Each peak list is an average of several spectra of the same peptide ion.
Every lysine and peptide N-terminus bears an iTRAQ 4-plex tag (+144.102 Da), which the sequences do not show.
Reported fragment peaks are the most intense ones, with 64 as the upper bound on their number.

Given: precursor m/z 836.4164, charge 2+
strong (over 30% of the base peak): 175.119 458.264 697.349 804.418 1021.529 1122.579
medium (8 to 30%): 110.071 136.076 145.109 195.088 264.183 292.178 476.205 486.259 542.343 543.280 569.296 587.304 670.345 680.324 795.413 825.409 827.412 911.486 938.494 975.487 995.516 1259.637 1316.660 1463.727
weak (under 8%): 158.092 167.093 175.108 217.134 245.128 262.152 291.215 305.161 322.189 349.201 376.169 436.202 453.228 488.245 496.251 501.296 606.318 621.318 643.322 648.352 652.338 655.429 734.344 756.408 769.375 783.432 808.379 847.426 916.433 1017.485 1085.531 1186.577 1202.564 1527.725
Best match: FGHTM[Oxidation]LQPFMFR (confidence 99%)
PTMs: oxidation on M5 | Share of listed intensity explained: 76% | Bond coverage: 10 of 11 | Order taken from the database: P8-F9
Ion assignments: imm H at 110.071, whole tag at 145.109, y1-17 at 158.092, int GH-28 at 167.093, y1 at 175.119, int GH at 195.088, int PF-28 at 217.134, int PF at 245.128, a1 at 264.183, b1 at 292.178, y2-17 at 305.161, y2 at 322.189, b2 at 349.201, int PFM at 376.169, y3-17 at 436.202, y3 at 453.228, a3 at 458.264, b3 at 486.259, b7^2+ at 488.245, b4-18 at 569.296, b4 at 587.304, b5-64 at 670.345, y5-17 at 680.324, y5 at 697.349, b5 at 734.344, b6-64 at 783.432, parent-64^2+ at 804.418, y6-17 at 808.379, y6 at 825.409, parent-18^2+ at 827.412, b6 at 847.426, b7-64 at 911.486, y7 at 938.494, b7 at 975.487, y8-64 at 1021.529, y8 at 1085.531, y9-64 at 1122.579, y9 at 1186.577, y10-64 at 1259.637, y11-64 at 1316.660

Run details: This one is from Plasmodium falciparum. MS/MS fragmentation: HCD.